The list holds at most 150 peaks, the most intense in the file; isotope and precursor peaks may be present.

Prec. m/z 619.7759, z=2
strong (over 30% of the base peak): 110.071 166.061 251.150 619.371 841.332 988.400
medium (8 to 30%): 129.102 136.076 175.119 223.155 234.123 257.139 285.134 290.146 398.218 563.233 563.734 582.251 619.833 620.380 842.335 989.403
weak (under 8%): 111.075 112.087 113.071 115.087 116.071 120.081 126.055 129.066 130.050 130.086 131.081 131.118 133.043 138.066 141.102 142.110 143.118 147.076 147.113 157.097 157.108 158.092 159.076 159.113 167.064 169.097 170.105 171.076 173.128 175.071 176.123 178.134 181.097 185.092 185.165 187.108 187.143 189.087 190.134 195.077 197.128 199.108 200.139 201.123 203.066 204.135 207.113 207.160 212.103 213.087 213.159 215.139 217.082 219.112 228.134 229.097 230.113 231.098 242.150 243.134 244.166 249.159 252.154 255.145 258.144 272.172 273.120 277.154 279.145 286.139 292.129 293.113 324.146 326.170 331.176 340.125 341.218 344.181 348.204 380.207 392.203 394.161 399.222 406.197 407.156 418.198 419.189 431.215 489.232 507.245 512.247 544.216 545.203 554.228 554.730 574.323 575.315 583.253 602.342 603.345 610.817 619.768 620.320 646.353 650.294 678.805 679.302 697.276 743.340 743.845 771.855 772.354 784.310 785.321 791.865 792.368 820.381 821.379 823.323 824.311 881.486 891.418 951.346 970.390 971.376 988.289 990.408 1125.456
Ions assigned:
mz,ion
175.119,y1 +R
290.146,y2 +D
419.189,y3 +E
582.251,y4 +Y
697.276,y5 +D
784.310,y6 +S
841.332,y7 +G
988.400,y8 +F
1125.456,y9 +H
563.233,y9^2
251.150,b2 +IH
398.218,b3 +F
157.108,y1-18
158.092,y1-17
273.120,y2-17
823.323,y7-18
824.311,y7-17
970.390,y8-18
971.376,y8-17
554.228,y9-18^2
380.207,b3-18
223.155,a2
175.071,int(SD-28)
203.066,int(SD)
257.139,int(HF-28)
285.134,int(HF)
292.129,int(FGS)
293.113,int(YE)
407.156,int(FGSD)
110.071,imm H
112.087,imm R-17
120.081,imm F
136.076,imm Y
111.075,imm H 13C
176.123,y1 13C
252.154,b2 13C
258.144,int(HF-28) 13C
286.139,int(HF) 13C
399.222,b3 13C
554.730,y9-18^2 13C
563.734,y9^2 13C
583.253,y4 13C
785.321,y6 13C
842.335,y7 13C
989.403,y8 13C
990.408,y8 13C2
Candidates, best first: {"IHFGSDYEDR": "near certain"}
Modified residues: none; Monoisotopic mass: 1237.5364 Da; Precursor mass error: +0.7 ppm; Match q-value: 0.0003; Precursor neutral mass: 1237.537 Da; Stretches of unproven order: none

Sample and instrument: Taxonomy: Bos taurus. Rod outer segments in LiP buffer, calmodulin titration, 5 min proteinase K or water, boiled, deoxycholate, TCEP/iodoacetamide, trypsin/Lys-C, C18 cleanup; Easy-nLC 1200 C18 120 min gradient, Orbitrap Exploris 480, 41-window DIA; pooled DDA for library. Sample conditions: material: rod outer segment membranes. For digestion, trypsin was used. Fragment spectra were generated by HCD and measured on Orbitrap Exploris 480.